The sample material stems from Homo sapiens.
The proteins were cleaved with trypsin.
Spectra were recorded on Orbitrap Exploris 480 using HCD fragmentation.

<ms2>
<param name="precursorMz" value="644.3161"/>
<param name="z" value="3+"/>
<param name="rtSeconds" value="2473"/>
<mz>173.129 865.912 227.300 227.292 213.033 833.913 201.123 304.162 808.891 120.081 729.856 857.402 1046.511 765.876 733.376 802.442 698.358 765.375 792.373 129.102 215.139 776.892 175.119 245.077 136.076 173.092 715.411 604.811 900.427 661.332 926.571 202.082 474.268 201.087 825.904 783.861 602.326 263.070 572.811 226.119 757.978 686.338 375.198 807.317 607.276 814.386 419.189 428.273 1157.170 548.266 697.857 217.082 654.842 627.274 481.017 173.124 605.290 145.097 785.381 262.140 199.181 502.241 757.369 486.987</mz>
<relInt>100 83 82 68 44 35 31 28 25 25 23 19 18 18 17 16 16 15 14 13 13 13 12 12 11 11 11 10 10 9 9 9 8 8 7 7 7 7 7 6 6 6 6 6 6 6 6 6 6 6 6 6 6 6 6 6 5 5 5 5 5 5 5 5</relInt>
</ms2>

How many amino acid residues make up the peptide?
16 residues.

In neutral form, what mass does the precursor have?
The value is 1929.926 Da, the product of (m/z − 1.00728) and 3.

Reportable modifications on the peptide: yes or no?
Yes, report oxidation on M12.

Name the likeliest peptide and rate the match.
SLNSASYLYEVM(ox)ERPR - 99%

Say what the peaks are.
175.119 is y1; 428.273 is y3; 548.266 is y8^2; 604.811 is y9^2; 686.338 is y10^2; 729.856 is y11^2; 765.375 is y12^2; 808.891 is y13^2; 865.912 is y14^2; 201.123 is b2; 572.811 is y9-64^2; 697.857 is y11-64^2; 733.376 is y12-64^2; 776.892 is y13-64^2; 833.913 is y14-64^2; 857.402 is y14-17^2; 173.129 is a2; 136.076 is Imm-Y; 765.876 is y12^2 iso1

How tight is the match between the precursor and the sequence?
m/z (calc) = 644.3158; error = +0.5 ppm.